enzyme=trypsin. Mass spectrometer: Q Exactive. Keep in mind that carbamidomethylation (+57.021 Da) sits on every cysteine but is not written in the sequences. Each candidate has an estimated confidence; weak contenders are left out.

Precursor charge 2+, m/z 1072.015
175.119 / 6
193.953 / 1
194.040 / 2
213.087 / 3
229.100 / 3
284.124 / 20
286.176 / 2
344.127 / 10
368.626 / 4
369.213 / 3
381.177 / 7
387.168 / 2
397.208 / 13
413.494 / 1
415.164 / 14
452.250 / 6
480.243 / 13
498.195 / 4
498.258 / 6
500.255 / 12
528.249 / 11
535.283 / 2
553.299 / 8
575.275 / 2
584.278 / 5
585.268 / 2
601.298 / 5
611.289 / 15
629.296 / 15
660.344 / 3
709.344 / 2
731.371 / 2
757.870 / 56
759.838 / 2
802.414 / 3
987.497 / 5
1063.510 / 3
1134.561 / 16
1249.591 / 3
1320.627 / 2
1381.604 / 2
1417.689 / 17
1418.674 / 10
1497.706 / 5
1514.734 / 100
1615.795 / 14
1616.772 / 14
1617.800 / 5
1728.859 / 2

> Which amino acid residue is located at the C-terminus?
R, that is, arginine.

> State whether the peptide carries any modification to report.
No, none.

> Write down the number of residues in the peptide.
21 amino acid residues.

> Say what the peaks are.
- y1, 175.119
- PD internal, 213.087
- b2, 229.100
- PDA internal, 284.124
- ALT internal, 286.176
- b3, 344.127
- PPAD internal, 381.177
- a4, 387.168
- PDAL internal, 397.208
- b4, 415.164
- PDALT internal, 498.258
- a5, 500.255
- b5, 528.249
- PPADFG internal, 585.268
- a6, 601.298
- b6-H2O, 611.289
- b6, 629.296
- y6, 660.344
- y14(2+), 709.344
- y7, 731.371
- y15(2+), 757.870
- y8, 802.414
- y10, 987.497
- precursor-NH3(2+), 1063.510
- y11, 1134.561
- y12, 1249.591
- y13, 1320.627
- y14, 1417.689
- y15-NH3, 1497.706
- y15, 1514.734
- y17, 1728.859

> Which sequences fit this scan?
MPDALTPPADFGQAAGQATQR (very high, 99%)